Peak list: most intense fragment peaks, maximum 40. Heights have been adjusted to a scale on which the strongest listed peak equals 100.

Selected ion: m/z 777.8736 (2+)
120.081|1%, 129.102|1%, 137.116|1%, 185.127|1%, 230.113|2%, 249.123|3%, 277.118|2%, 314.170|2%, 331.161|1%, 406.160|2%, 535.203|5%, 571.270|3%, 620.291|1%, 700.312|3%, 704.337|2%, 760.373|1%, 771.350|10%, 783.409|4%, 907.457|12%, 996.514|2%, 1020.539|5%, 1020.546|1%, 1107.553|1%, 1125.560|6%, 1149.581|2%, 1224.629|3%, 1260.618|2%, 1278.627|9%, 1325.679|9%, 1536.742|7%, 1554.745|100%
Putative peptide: FEEEIK[Label:13C(6)15N(2)]AEQEER[Label:13C(6)15N(4)]
Estimated confidence: almost certain, 99%
Modified residues: a heavy SILAC label on K6 and a heavy SILAC label on R12; Chemical formula: C53[13C]12H101N11[15N]6O26; Calculated monoisotopic mass: 1553.7328 Da; Bonds covered: 10 of 11; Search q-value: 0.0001; Protein's organism: Homo sapiens; Stretches of unproven order: Q9-E10
Fragment annotation:
F immonium 120.081
y1 185.127
a2 249.123
b2 277.118
y2 314.170
b3 406.160
b4 535.203
y4 571.270
y5 700.312
y11++ 704.337
y6 771.350
y7 907.457
y8 1020.546
y9 1149.581
y10-H2O 1260.618
y10 1278.627
precursor 1554.745

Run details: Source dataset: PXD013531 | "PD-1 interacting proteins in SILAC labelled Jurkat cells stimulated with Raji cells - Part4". The sample comes from Homo sapiens. Proteins were subjected to digestion with trypsin. Mass spectrometer used: Orbitrap Fusion Lumos. Where isotope peaks gave a fragment's charge, it was converted to its singly charged m/z.